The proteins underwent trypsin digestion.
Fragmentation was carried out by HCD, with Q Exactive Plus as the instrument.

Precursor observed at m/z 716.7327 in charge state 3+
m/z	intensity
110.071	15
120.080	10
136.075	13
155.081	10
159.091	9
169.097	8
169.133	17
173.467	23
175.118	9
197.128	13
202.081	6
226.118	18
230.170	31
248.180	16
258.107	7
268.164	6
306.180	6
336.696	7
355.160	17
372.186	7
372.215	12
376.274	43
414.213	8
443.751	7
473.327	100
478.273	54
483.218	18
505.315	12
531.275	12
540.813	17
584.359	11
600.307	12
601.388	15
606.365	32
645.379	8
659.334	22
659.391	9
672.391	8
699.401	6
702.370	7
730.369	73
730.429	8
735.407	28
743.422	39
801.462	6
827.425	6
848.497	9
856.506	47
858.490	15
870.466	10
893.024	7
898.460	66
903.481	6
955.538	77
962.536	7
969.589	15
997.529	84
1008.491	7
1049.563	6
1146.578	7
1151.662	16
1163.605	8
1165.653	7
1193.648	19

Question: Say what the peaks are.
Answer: {"473.33": "y2", "997.53": "b7", "955.54": "y7", "730.37": "b4", "898.46": "b6", "478.27": "y7(2+)", "376.27": "y1", "230.17": "whole tag", "659.33": "b3", "1193.65": "b9", "483.22": "internal PGAEQ", "226.12": "internal QP", "355.16": "internal EQP", "169.13": "internal VP-28", "1151.66": "y9", "601.39": "y3", "858.49": "y6", "197.13": "internal VP", "531.28": "b2", "584.36": "y3-17", "155.08": "internal PG", "870.47": "a6", "159.09": "immonium W", "169.10": "internal AP", "730.43": "y4", "258.11": "internal EQ", "1165.65": "a9", "268.16": "internal PAV", "827.43": "b5", "801.46": "y5"}

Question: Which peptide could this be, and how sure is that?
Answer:
1) [+229.1629]-WDQAPAVPVPGAEQPK[+229.1629]: 99%